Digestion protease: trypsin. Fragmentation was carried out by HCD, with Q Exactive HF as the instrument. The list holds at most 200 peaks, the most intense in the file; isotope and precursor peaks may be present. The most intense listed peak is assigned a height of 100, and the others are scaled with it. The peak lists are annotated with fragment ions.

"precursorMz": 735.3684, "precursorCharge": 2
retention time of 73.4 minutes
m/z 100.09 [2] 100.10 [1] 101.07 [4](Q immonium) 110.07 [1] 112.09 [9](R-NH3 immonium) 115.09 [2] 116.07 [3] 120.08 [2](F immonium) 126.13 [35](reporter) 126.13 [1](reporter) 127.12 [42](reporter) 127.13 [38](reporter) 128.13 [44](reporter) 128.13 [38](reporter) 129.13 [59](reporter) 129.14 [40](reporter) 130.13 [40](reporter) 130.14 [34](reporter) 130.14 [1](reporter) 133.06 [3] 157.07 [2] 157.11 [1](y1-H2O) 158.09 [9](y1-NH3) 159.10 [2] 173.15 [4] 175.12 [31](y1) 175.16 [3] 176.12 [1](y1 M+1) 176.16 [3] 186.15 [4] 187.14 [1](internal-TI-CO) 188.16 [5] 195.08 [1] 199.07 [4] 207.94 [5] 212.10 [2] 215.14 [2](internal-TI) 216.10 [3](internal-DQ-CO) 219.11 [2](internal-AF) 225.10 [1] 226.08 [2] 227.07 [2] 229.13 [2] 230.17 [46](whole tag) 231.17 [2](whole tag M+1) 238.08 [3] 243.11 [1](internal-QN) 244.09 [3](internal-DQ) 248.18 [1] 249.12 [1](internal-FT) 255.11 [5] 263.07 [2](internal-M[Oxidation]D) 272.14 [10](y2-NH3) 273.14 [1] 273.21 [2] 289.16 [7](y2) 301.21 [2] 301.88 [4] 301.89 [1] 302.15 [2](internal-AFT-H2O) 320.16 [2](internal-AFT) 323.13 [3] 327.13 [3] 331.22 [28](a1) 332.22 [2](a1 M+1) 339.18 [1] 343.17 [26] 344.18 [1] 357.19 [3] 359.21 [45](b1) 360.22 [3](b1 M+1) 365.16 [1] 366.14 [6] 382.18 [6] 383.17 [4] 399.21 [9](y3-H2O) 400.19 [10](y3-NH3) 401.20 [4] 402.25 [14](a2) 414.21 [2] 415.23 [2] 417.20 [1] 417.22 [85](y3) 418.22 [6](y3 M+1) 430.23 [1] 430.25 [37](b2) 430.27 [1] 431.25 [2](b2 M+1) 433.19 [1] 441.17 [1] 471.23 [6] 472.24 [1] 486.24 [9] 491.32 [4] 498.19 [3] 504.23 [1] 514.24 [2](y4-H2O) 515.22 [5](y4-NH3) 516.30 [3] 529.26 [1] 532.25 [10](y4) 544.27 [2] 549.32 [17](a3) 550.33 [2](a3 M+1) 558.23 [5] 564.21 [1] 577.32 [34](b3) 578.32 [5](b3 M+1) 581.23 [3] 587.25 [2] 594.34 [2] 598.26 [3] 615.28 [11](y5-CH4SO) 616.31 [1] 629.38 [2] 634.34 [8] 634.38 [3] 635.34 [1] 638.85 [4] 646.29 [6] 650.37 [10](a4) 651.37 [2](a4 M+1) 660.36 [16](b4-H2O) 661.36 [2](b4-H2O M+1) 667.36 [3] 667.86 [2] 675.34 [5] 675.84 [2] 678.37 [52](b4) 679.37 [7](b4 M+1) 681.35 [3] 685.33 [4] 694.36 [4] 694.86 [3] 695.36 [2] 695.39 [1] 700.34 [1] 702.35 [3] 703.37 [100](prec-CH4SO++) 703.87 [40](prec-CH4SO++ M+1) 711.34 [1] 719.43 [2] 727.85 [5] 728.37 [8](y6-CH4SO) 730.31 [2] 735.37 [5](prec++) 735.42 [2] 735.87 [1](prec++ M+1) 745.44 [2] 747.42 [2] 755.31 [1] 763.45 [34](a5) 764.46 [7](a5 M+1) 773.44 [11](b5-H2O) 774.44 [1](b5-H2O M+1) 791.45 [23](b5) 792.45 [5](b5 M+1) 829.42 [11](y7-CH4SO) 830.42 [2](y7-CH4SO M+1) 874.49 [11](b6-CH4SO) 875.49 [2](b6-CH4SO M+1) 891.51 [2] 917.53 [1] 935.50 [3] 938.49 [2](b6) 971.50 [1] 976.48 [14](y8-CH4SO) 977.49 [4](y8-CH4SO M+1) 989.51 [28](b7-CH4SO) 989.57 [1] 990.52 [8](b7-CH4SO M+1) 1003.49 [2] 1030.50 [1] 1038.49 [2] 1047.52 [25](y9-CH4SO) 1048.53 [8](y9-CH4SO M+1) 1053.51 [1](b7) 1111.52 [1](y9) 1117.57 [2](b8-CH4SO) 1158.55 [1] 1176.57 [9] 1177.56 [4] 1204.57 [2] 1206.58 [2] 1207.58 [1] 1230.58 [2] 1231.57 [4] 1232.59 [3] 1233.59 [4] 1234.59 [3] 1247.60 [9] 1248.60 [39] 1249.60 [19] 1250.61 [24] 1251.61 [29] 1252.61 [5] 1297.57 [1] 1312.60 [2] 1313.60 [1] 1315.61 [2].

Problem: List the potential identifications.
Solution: [TMT6plex]-EAFTIM[Oxidation]DQNR (99%)

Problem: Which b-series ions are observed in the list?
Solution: b1, b2, b3, b4, b5, b6 and b7.

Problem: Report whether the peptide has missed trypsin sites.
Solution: Zero missed sites.